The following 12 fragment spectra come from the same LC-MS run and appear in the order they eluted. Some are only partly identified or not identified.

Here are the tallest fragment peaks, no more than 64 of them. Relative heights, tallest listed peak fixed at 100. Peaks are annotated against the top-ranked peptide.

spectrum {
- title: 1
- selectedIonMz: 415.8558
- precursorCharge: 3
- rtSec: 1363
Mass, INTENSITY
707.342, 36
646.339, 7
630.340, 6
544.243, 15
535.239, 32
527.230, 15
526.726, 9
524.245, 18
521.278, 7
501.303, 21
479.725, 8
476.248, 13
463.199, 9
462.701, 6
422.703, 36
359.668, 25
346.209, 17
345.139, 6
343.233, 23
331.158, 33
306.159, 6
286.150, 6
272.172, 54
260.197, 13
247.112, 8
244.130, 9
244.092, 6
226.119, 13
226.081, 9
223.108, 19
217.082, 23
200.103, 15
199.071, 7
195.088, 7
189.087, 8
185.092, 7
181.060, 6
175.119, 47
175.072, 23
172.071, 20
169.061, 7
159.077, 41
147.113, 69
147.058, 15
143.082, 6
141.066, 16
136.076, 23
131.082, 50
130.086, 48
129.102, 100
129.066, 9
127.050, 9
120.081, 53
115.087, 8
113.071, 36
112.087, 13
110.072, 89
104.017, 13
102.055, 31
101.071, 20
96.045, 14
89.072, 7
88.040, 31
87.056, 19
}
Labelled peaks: 129.102 = y1-H2O; 110.072 = imm(H); 147.113 = y1; 131.082 = a2; 130.086 = y1-NH3; 159.077 = b2; 422.703 = y7^2+; 707.342 = y6; 535.239 = y9-H2O^2+; 102.055 = imm(E); 87.056 = imm(N); 141.066 = b2-H2O; 544.243 = y9^2+; 260.197 = y2; 479.725 = y8^2+; 521.278 = y4; 345.139 = internal TEN
Hits: {"GTENHGESC(pam)LK": 0.75}

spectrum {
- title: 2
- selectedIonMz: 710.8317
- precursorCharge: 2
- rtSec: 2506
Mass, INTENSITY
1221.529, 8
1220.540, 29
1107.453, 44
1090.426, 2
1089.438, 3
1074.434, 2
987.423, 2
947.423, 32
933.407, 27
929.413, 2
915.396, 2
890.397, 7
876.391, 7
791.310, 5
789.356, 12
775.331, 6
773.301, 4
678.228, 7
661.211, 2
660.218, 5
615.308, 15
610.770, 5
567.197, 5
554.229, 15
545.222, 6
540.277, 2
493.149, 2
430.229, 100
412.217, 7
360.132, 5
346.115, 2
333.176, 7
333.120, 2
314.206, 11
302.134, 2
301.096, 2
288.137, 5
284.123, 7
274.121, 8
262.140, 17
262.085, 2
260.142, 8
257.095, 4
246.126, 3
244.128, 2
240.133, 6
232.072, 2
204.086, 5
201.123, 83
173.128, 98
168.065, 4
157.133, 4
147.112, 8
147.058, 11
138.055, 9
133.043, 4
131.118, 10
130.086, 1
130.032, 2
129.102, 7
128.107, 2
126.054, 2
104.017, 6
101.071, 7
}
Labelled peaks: 430.229 = y4; 173.128 = a2; 201.123 = b2; 1107.453 = y10; 947.423 = y9; 1220.540 = y11; 262.140 = y2; 554.229 = y10^2+; 615.308 = y6; 789.356 = y7; 314.206 = b3; 147.112 = y1; 274.121 = internal LC(cam); 101.071 = imm(Q); 284.123 = internal PAD; 333.176 = y3; 412.217 = y4-H2O; 129.102 = y1-H2O; 890.397 = y8; 545.222 = y10-H2O^2+; 360.132 = internal C(pam)GQ; 610.770 = y11^2+; 133.043 = imm(C(cam)); 246.126 = internal LC(cam)-CO; 1089.438 = y10-H2O; 929.413 = y9-H2O; 493.149 = internal C(cam)GTC(pam); 1090.426 = y10-NH3; 232.072 = internal C(pam)G; 540.277 = y5-H2O; 333.120 = internal GTC(pam); 244.128 = y2-H2O; 130.086 = y1-NH3
Hits: {"TVLC(cam)GTC(pam)GQPADK": 0.90}
Calculated monoisotopic mass: 1419.6486 Da
Bonds covered: 10 of 12
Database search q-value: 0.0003

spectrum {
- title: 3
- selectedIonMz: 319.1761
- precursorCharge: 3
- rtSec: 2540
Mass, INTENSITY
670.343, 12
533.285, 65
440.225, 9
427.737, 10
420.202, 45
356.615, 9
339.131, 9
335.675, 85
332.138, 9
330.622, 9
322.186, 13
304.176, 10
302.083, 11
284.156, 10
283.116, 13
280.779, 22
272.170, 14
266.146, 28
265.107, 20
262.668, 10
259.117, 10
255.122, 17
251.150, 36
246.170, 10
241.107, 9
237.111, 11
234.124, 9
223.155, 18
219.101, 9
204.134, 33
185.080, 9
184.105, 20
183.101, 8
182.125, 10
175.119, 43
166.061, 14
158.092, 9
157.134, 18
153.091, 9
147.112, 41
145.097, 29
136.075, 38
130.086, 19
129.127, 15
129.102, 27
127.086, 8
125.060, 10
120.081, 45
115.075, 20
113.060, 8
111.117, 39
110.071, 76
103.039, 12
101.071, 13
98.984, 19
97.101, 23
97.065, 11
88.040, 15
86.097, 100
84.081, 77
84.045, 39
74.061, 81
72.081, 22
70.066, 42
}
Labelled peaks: 86.097 = imm(L/I); 335.675 = y5^2+; 74.061 = a1; 110.071 = imm(H); 533.285 = y4; 420.202 = y3; 175.119 = y1; 145.097 = a2; 322.186 = internal ALH; 670.343 = y5; 427.737 = y7^2+; 332.138 = y2-NH3; 158.092 = y1-NH3
Hits: {"TALHLAC(pam)R": 0.75}

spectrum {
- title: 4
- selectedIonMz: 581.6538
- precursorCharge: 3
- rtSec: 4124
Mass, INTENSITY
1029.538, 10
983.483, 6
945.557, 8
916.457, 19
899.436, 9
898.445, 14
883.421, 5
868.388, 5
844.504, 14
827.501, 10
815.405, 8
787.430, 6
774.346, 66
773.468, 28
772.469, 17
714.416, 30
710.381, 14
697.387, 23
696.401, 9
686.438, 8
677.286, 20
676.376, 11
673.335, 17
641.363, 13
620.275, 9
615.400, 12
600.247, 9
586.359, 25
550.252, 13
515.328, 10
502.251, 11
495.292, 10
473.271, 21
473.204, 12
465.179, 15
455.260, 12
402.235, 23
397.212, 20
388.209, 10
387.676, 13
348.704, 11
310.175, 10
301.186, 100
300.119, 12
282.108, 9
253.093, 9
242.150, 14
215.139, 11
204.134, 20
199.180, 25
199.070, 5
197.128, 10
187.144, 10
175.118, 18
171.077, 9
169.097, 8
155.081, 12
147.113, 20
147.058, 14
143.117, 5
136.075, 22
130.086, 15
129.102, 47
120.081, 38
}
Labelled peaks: 301.186 = y3; 129.102 = y1-H2O; 714.416 = y7; 586.359 = y6; 402.235 = y4; 697.387 = y7-NH3; 473.271 = y5; 204.134 = y2; 147.113 = y1; 916.457 = b8; 130.086 = y1-NH3; 898.445 = b8-H2O; 641.363 = b6; 455.260 = y5-H2O; 348.704 = y7-H2O^2+; 827.501 = y8; 1029.538 = b9; 696.401 = y7-H2O; 899.436 = b8-NH3; 815.405 = b7
Hits: {"KPLTSNC(pam)TIQIATPGK": 0.90}
Calculated monoisotopic mass: 1741.9397 Da
Bonds covered: 10 of 15
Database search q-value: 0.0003

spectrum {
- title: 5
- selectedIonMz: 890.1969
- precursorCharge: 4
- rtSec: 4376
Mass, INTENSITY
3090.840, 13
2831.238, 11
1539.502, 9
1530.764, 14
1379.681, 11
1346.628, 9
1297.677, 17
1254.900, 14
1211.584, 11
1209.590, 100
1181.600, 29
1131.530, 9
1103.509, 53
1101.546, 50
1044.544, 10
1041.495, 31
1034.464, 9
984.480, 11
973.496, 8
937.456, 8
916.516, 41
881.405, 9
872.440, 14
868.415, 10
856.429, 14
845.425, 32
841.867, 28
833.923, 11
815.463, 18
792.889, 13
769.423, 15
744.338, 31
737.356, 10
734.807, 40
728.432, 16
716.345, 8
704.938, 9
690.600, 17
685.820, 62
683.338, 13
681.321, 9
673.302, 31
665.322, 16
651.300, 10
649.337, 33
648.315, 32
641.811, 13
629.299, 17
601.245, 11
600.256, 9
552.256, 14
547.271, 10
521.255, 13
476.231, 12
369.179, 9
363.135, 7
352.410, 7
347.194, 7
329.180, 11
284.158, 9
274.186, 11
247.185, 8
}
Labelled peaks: 1209.590 = b11; 1101.546 = y10; 649.337 = y12^2+; 845.425 = y7; 1041.495 = b9; 1181.600 = a11; 629.299 = b5; 1297.677 = y12; 856.429 = b7; 521.255 = b9^2+; 984.480 = b8; 1044.544 = y9; 284.158 = internal SPV; 973.496 = y8; 937.456 = b18-H2O^2+
Hits: {"RQESQVQQGPAPPTQTSAPSPSPVGAQNEDLQVK isolated at M+1": 0.90}
Calculated monoisotopic mass: 3555.7554 Da
Bonds covered: 10 of 33
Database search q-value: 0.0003

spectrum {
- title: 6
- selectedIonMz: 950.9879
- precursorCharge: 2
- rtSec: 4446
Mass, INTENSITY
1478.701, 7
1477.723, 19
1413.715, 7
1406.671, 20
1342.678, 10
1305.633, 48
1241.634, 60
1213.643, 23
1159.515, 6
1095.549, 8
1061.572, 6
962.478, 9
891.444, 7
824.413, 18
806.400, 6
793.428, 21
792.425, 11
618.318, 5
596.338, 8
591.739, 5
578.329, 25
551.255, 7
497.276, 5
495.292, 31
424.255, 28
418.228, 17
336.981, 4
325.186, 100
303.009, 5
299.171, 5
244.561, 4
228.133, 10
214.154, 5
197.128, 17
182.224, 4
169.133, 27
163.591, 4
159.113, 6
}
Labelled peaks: 325.186 = b3; 1241.634 = y13-CH4SO; 1305.633 = y13; 495.292 = b5; 424.255 = b4; 169.133 = a2; 578.329 = b6-H2O; 1406.671 = y14; 1477.723 = y15; 197.128 = b2; 418.228 = y4; 1342.678 = y14-CH4SO; 228.133 = internal VQ; 962.478 = y10; 596.338 = b6; 891.444 = y9; 1413.715 = y15-CH4SO; 299.171 = internal QVA
Hits: {"PVQVATPM(ox)VASSEAVAAEK": 0.85}
Calculated monoisotopic mass: 1899.9612 Da
Bonds covered: 8 of 18
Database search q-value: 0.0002

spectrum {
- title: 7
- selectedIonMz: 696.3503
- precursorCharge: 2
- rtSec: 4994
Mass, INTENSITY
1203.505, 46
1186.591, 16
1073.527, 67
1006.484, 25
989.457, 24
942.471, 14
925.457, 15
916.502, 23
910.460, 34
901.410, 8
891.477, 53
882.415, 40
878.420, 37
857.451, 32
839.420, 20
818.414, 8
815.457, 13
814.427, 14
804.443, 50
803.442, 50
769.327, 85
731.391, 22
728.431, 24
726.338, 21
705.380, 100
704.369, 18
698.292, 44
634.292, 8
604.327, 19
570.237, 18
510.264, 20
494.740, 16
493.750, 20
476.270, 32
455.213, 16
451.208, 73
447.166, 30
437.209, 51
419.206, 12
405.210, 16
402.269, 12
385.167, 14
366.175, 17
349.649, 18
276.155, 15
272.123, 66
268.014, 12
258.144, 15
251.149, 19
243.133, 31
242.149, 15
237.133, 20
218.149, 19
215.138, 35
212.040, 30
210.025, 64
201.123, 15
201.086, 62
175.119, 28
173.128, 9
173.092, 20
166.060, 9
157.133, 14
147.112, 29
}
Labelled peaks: 272.123 = b3; 201.086 = b2; 878.420 = y8; 147.112 = y1; 1006.484 = y9; 989.457 = y9-NH3; 731.391 = y7; 173.092 = a2; 218.149 = y2; 494.740 = y9-H2O^2+; 201.123 = y2-NH3; 814.427 = y8-CH4SO; 402.269 = y4
Hits: {"AEALQM(ox)EAEALAK isolated at M+1": 0.99}
Calculated monoisotopic mass: 1389.6810 Da
Bonds covered: 8 of 12
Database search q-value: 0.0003

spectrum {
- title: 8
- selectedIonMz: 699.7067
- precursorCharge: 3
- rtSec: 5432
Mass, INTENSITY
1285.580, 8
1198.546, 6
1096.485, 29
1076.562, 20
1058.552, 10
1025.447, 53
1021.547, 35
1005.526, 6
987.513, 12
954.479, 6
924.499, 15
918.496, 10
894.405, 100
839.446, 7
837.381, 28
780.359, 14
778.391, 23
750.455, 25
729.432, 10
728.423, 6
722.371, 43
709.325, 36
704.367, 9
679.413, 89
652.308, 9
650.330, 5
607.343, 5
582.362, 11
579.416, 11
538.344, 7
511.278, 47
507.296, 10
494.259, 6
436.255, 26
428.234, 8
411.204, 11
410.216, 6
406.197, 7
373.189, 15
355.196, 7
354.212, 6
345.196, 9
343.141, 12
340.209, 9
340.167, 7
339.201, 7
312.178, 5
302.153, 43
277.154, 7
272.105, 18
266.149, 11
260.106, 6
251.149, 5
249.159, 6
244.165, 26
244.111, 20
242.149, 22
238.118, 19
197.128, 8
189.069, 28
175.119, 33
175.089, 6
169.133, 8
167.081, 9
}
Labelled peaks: 679.413 = y6; 511.278 = y9^2+; 722.371 = b6; 1021.547 = y9; 244.165 = y2; 436.255 = internal PPLQ; 750.455 = y7; 1076.562 = b10; 924.499 = y8; 987.513 = b9-H2O; 343.141 = internal APC(pam); 582.362 = y5; 266.149 = internal APP; 918.496 = b8; 1058.552 = b10-H2O; 340.209 = y6^2+; 704.367 = b6-H2O; 355.196 = y3-NH3; 339.201 = internal PLQ; 1005.526 = b9; 494.259 = b9-H2O^2+; 354.212 = y3-H2O; 410.216 = b7^2+; 650.330 = internal PC(pam)APPL; 607.343 = b5
Hits: {"KTYITDPVSAPC(pam)APPLQPK": 0.90}
Calculated monoisotopic mass: 2096.0976 Da
Bonds covered: 11 of 18
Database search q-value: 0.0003

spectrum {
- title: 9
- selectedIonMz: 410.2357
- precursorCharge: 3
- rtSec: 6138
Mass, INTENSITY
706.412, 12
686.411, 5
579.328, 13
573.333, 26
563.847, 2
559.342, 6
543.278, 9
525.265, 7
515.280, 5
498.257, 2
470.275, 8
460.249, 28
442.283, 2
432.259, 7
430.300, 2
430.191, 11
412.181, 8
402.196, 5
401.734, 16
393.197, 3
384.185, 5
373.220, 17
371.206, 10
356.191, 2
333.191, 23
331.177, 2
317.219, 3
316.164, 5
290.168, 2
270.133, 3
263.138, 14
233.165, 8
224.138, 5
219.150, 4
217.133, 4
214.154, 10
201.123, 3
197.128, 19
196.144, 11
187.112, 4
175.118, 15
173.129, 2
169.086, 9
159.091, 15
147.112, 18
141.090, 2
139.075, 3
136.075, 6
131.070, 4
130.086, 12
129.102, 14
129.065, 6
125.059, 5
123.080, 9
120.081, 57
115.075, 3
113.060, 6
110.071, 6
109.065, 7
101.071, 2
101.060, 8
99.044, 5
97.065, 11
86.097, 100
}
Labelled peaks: 86.097 = imm(L/I); 460.249 = y4; 573.333 = y5; 373.220 = y3; 175.118 = y1; 430.191 = b5; 543.278 = b6; 412.181 = b5-H2O; 525.265 = b6-H2O; 402.196 = a5; 686.411 = y6; 515.280 = a6; 187.112 = y3^2+; 356.191 = y3-NH3
Hits: {"N(deam)GTGVLILSPTR": 0.95}
Calculated monoisotopic mass: 1227.6823 Da
Bonds covered: 6 of 11
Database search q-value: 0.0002

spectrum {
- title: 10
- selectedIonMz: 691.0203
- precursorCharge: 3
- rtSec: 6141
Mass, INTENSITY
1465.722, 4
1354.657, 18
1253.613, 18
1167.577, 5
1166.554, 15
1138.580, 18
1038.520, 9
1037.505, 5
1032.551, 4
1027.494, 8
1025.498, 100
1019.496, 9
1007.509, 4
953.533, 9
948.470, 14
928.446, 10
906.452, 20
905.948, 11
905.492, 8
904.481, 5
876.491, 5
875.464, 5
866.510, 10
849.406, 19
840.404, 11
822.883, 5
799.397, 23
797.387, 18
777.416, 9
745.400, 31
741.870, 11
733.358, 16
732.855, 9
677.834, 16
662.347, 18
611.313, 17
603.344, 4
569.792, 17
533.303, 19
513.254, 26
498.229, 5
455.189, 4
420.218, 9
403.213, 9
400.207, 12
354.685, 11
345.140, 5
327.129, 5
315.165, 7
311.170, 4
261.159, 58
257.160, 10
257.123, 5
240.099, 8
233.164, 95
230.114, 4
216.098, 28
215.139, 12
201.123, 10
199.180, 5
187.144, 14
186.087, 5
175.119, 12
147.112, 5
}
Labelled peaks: 1025.498 = y9; 233.164 = a2; 261.159 = b2; 216.098 = internal SQ; 513.254 = y9^2+; 799.397 = y7; 906.452 = y16^2+ M+1; 533.303 = y5; 849.406 = y15^2+; 1253.613 = y11; 797.387 = y14-NH3^2+; 1354.657 = y12; 1138.580 = y10; 662.347 = y6; 569.792 = y10^2+; 677.834 = y12^2+; 733.358 = y13-NH3^2+; 400.207 = y7^2+; 175.119 = y1; 905.948 = y16^2+; 741.870 = y13^2+; 840.404 = y15-H2O^2+; 928.446 = y8; 201.123 = internal LS; 732.855 = y13-H2O^2+; 420.218 = y4; 345.140 = internal QTD; 327.129 = internal QTD-H2O; 257.123 = internal QQ; 230.114 = internal QT
Hits: {"FLLSQQTDLPEHELSSAR": 0.99}
Calculated monoisotopic mass: 2070.0382 Da
Bonds covered: 13 of 17
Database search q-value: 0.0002

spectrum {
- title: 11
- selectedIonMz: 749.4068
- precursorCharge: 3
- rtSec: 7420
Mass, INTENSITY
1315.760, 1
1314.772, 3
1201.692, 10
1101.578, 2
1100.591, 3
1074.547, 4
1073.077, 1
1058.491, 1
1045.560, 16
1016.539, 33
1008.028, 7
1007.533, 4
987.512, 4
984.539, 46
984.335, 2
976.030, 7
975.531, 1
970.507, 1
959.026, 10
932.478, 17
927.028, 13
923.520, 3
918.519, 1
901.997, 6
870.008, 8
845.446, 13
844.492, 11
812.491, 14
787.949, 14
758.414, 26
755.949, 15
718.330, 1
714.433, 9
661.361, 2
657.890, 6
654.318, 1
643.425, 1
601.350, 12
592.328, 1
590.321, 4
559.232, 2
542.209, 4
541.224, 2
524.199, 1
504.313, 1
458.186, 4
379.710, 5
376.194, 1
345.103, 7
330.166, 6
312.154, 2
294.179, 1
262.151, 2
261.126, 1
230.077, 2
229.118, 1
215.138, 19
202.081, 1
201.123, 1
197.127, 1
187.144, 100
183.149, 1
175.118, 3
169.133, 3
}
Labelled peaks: none
Hits: unassigned

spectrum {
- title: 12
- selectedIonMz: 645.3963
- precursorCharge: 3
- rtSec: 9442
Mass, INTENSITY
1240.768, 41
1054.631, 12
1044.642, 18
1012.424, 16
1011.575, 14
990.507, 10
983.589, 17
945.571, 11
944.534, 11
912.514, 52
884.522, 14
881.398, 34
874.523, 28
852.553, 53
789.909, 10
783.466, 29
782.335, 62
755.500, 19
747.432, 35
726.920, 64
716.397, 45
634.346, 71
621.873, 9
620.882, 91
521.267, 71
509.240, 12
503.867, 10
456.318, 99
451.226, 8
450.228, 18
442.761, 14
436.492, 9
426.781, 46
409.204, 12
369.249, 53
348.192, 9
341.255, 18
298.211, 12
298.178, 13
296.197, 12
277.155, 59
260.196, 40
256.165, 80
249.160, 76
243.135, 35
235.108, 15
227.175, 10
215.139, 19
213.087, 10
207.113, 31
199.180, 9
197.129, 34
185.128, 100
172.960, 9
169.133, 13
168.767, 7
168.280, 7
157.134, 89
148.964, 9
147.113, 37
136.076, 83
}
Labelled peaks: 185.128 = b2; 456.318 = y4; 157.134 = a2; 256.165 = b3; 726.920 = y14^2+; 852.553 = y8; 369.249 = b4; 912.514 = b9; 426.781 = y8^2+; 716.397 = b7; 260.196 = y2; 147.113 = y1; 197.129 = internal PV; 783.466 = y15^2+; 755.500 = y7; 341.255 = y3-H2O; 983.589 = a10; 884.522 = a9; 1011.575 = b10; 169.133 = internal PV-CO; 298.178 = internal PSI; 296.197 = internal PVV; 298.211 = internal AII; 227.175 = internal II; 199.180 = internal II-CO
Hits: {"LAAIIPDPVVAPSIVPVLK with a sodium ion in place of a proton (+21.982 Da) (unlocalised)": 0.90}

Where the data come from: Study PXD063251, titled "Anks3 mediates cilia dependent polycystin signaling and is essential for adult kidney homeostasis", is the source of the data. The analysed material came from Mus musculus. Recorded for this sample: strain: Pkd1 flox/flox; Pax8rtTA; TetOCre; material: primary kidney cell culture; extract: anti-Anks3 immunoprecipitate, 75 kDa gel band. Peptides were produced with trypsin as the protease. Tandem mass spectra were obtained on Q Exactive Plus.